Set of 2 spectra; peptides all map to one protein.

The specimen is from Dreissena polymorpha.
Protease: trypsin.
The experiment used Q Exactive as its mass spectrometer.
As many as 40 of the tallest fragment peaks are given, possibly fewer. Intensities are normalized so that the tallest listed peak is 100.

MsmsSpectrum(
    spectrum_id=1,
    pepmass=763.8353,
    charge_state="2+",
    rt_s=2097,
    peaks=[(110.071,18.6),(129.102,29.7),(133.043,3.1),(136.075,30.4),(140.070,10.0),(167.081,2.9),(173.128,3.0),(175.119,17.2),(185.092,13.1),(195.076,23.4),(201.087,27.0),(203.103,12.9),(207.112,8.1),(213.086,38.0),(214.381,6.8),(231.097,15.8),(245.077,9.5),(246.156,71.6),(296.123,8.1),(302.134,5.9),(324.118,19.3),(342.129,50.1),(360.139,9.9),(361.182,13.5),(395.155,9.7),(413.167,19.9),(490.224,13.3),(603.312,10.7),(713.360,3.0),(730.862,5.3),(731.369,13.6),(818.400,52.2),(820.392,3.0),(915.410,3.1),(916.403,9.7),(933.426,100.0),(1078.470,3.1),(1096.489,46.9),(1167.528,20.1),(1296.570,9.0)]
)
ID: ETEAYN(+0.98)SQIEDAR
Match confidence: 0.99
Labelled peaks: y1 175.119, y2 246.156, y3 361.182, y4 490.224, y5 603.312, y6 731.369, y7 818.400, y8 933.426, y9 1096.489, y10 1167.528, y11 1296.570, b2 231.097, b3 360.139, y6-H2O 713.360, y8-H2O 915.410, y8-NH3 916.403, y9-H2O 1078.470, b2-H2O 213.086, b3-H2O 342.129, b4-H2O 413.167, a2 203.103, internal EA 201.087, internal ED 245.077, internal TEA 302.134, imm. Y 136.075

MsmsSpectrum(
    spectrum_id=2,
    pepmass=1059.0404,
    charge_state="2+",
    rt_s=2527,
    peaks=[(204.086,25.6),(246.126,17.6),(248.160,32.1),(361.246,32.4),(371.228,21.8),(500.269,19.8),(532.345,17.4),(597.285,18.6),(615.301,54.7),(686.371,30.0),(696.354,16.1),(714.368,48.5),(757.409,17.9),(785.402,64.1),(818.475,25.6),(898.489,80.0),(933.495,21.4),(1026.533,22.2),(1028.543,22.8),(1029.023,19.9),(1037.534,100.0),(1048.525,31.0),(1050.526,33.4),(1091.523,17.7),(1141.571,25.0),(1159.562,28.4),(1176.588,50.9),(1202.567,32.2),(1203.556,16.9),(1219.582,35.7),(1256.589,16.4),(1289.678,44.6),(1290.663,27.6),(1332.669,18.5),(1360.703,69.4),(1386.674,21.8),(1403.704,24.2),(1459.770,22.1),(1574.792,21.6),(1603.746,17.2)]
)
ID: KLEEDVAIQDDSNQK(+43.01)LTK
Match confidence: 0.90
Labelled peaks: y2 248.160, y3 361.246, y4 532.345, y9 1091.523, y10 1219.582, y11 1332.669, y12 1403.704, b3 371.228, b4 500.269, b5 615.301, b6 714.368, b7 785.402, b8 898.489, b9 1026.533, b10 1141.571, b11 1256.589, y6-NH3 757.409, y10-NH3 1202.567, y12-NH3 1386.674, b5-H2O 597.285, b6-H2O 696.354, a6 686.371, precursor-NH3++ 1050.526

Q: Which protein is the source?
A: Myosin motor domain-containing protein (DPMN_026642, A0A9D4RDQ0).